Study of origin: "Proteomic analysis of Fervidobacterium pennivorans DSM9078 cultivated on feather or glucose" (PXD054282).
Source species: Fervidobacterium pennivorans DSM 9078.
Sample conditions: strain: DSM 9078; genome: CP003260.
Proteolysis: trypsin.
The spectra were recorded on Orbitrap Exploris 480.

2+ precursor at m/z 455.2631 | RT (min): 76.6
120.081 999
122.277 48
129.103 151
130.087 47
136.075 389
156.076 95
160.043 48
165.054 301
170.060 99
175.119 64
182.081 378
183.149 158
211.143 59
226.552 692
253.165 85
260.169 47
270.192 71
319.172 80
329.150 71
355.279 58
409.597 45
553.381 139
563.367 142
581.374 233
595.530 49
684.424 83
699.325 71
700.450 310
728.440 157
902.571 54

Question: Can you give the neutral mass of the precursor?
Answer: 908.512 Da, the result of (m/z minus 1.00728) times 2.

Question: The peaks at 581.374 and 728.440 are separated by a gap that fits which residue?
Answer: Between the peaks lies a gap of 147.066, matching phenylalanine (F), for which the residue mass is 147.068.

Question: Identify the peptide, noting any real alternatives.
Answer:
1. LRLPTFY [90%]

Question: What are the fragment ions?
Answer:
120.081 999 imm F
122.277 48 none
129.103 151 none
130.087 47 none
136.075 389 imm Y
156.076 95 none
160.043 48 none
165.054 301 none
170.060 99 none
175.119 64 none
182.081 378 y(1)
183.149 158 int LP-28
211.143 59 int LP
226.552 692 none
253.165 85 b(2)-17
260.169 47 none
270.192 71 b(2)
319.172 80 none
329.150 71 y(2)
355.279 58 a(3)
409.597 45 none
553.381 139 a(5)
563.367 142 b(5)-18
581.374 233 b(5)
595.530 49 none
684.424 83 none
699.325 71 none
700.450 310 a(6)
728.440 157 b(6)
902.571 54 none

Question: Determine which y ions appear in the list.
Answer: y1 and y2.